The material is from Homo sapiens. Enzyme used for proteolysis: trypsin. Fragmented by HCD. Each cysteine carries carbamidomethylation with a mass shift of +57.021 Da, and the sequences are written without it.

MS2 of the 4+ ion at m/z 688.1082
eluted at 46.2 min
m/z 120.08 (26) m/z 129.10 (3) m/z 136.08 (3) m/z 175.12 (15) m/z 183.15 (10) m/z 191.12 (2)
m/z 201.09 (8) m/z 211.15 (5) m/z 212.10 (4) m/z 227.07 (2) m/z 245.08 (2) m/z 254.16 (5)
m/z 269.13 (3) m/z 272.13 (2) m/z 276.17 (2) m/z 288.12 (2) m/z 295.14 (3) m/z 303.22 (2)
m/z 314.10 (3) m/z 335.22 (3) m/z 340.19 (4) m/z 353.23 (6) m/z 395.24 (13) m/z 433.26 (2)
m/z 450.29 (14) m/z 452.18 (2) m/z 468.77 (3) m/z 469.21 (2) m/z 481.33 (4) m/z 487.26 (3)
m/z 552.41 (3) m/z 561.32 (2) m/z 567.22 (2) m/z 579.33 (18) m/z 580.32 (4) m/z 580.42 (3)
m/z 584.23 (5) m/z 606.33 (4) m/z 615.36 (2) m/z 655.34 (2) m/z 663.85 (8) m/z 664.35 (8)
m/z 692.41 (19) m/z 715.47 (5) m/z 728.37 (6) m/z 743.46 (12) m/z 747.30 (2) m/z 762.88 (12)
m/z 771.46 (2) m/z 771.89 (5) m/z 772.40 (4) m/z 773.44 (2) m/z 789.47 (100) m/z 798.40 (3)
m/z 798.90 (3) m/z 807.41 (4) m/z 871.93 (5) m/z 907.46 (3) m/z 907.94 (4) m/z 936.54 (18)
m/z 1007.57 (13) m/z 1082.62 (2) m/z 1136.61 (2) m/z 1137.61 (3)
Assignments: 789.47 [y6]; 120.08 [imm F]; 692.41 [y5]; 579.33 [y4]; 936.54 [y7]; 175.12 [y1]; 450.29 [y3]; 395.24 [y6^2]; 1007.57 [y8]; 762.88 [b14-18^2]; 743.46 [b6]; 183.15 [int. PL-28]; 664.35 [b12^2+i]; 201.09 [int. AE]; 663.85 [b12^2]; 728.37 [b13^2]; 353.23 [b3]; 871.93 [b16^2]; 771.89 [b14^2]; 584.23 [int. PNGAED]; 254.16 [b2]; 715.47 [a6]; 211.15 [int. PL]; 807.41 [b15^2]; 212.10 [int. PN]; 606.33 [b11^2]; 481.33 [b4]; 798.90 [b15-17^2]; 487.26 [int. FPLE]; 468.77 [y7^2]; 335.22 [b3-18]; 798.40 [b15-18^2]; 1137.61 [y9+i]; 136.08 [imm Y]; 269.13 [int. PNG]; 469.21 [int. PNGAE]; 615.36 [int. PLEFK]; 1136.61 [y9]; 245.08 [int. ED]; 276.17 [int. FK]; 771.46 [y6-18]; 272.13 [int. AEA]; 303.22 [y2]; 561.32 [y4-18]; 288.12 [int. ESA]; 227.07 [int. ED-18]; 433.26 [y3-17]; 1082.62 [b10]
Peptide: RPVKVYPNGAEDESAEAFPLEFKR, probability 0.99
Elemental formula: C124H189N33O38
Error: +6.0 ppm
Explained intensity: 90%
Bond coverage: 18 of 23
From protein: Pro-opiomelanocortin (POMC, P01189)
Neutral mass: 2748.404 Da
Order not fixed by the main ion series: R1-P2, V5-Y6, P7-A10